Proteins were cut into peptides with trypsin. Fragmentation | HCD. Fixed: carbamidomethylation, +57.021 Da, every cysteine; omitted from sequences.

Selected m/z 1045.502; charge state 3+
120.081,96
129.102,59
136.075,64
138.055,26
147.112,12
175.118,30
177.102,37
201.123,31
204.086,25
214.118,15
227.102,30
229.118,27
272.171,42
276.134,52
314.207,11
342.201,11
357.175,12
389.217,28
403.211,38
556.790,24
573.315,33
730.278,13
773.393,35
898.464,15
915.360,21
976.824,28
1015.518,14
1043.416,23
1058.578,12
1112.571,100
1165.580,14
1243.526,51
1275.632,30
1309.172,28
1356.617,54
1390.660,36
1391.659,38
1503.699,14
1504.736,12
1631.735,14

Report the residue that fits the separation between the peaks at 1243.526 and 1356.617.
A residue mass of 113.084, that of leucine or isoleucine (L/I), matches the observed gap of 113.091.

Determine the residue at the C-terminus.
Arginine, R.

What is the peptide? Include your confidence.
[Gln->pyro-Glu]-QRDSEMGQQSLLFQIDYPEIAEGIMPR (confidence 99%)

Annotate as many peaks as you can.
120.081: Imm-F, 136.075: Imm-Y, 175.118: y1, 201.123: internal-SL, 227.102: internal-PE, 229.118: internal-ID, 272.171: y2, 276.134: internal-FQ, 314.207: internal-SLL, 357.175: internal-QID, 389.217: internal-LFQ, 403.211: y3, 556.790: y10^2, 573.315: y5, 730.278: b6, 773.393: y7, 915.360: b8, 1015.518: y9, 1043.416: b9, 1112.571: y10, 1165.580: y20-H2O^2, 1243.526: b11, 1275.632: y11, 1356.617: b12, 1390.660: y12, 1391.659: y12 M+1, 1631.735: b14

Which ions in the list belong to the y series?
y1, y2, y3, y5, y7, y9, y10, y11 and y12.

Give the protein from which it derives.
Splicing factor 3A subunit 2 (SF3A2, Q15428), residues 122 to 148.

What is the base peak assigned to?
mz=1112.571; ion=y10; description=the last 10 residues (PEIAEGIMPR), charge 1+

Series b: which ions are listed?
b6, b8, b9, b11, b12 and b14.